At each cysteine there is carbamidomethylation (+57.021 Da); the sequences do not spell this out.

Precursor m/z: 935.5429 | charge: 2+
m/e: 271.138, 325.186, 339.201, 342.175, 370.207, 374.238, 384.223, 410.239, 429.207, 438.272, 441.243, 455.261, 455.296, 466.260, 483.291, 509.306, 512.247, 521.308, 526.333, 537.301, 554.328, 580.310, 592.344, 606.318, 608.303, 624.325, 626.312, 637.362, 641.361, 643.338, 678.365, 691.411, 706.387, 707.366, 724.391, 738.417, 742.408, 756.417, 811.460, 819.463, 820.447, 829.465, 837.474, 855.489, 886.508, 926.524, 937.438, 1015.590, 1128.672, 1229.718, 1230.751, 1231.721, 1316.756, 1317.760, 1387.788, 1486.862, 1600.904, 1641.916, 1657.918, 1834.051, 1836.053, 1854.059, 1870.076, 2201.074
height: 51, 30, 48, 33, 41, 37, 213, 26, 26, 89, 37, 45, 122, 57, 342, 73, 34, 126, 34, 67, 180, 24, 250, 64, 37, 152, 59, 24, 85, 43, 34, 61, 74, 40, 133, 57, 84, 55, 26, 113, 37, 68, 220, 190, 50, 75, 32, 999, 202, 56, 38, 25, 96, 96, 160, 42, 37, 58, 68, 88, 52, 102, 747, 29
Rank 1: VIGNVASTLPNLVAFNIK
Estimated confidence: 0.99
Modifications: none | Molecular formula: C86H144N22O24 | Monoisotopic mass: 1869.0724 Da | Precursor mass error: -0.6 ppm | Backbone bonds with an ion: 12 of 17 | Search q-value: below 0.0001
Assignments:
int GNV	271.138
int LPN	325.186
int GNVA	342.175
y3	374.238
b4	384.223
int LPNL	438.272
a5	455.296
b5-NH3	466.260
b5	483.291
y4	521.308
a6	526.333
b6-NH3	537.301
b6	554.328
y5	592.344
b7	641.361
y6	691.411
b8-H2O	724.391
b8	742.408
y16 2+	829.465
b9-H2O	837.474
b9	855.489
y9	1015.590
y10	1128.672
y11	1229.718
y12	1316.756
y12 M+1	1317.760
y13	1387.788
y14	1486.862
y15	1600.904
y16	1657.918
prec	1870.076

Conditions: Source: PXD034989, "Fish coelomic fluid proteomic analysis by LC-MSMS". The enzyme used for digestion was trypsin. Recorded on timsTOF Pro.